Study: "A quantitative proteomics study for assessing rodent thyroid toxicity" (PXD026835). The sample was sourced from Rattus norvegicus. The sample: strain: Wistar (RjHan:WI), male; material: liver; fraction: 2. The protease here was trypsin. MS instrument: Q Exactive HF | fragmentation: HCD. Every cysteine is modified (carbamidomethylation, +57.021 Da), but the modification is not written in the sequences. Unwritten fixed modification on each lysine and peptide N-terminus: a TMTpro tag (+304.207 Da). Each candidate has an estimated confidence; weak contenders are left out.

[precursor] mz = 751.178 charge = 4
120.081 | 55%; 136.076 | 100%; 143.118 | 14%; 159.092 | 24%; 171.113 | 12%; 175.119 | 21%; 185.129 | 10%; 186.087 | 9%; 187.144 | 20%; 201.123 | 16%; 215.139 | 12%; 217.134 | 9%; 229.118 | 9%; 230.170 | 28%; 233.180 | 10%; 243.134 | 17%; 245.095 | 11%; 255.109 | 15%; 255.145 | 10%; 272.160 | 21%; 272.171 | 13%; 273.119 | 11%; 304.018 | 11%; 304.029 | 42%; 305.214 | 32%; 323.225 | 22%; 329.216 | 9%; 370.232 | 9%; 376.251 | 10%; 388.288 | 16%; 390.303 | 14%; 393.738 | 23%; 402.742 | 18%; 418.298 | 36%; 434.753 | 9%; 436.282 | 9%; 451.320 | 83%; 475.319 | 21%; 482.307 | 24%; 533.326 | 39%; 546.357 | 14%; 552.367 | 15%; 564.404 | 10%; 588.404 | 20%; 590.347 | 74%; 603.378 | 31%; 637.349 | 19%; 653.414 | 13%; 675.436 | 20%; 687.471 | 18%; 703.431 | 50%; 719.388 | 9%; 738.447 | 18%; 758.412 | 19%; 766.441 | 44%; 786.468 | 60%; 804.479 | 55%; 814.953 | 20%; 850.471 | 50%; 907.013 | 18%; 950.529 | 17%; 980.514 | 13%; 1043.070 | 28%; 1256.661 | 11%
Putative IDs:
  IDGITIGQSLAILEYLEETRPIPR: 0.99
Molecular formula: C129[13C]7H226N32[15N]2O41; Theoretical neutral mass: 3000.6820 Da; Protein's organism: Rattus norvegicus; Observed mass: 3000.683 Da
Peak identities: immonium Y 136.076, internal-GI-CO 143.118, internal-GI 171.113, y1+ 175.119, internal-LA 185.129, internal-GQ 186.087, internal-IT-CO 187.144, internal-SL 201.123, internal-IT 215.139, internal-LE 243.134, internal-GQS-H2O 255.109, y2-NH3+ 255.145, internal-GIT 272.160, y2+ 272.171, internal-GQS 273.119, cleaved tag 305.214, y6++ 370.232, a1+ 390.303, b1+ 418.298, y7++ 434.753, y4+ 482.307, b2+ 533.326, b3+ 590.347, y10++ 637.349, a4+ 675.436, b4+ 703.431, y12++ 758.412, b5-H2O+ 786.468, b5+ 804.479, y13++ 814.953, y14++ 850.471, y15++ 907.013, y16++ 950.529, y8-NH3+ 980.514, y18++ 1043.070, y10-NH3+ 1256.661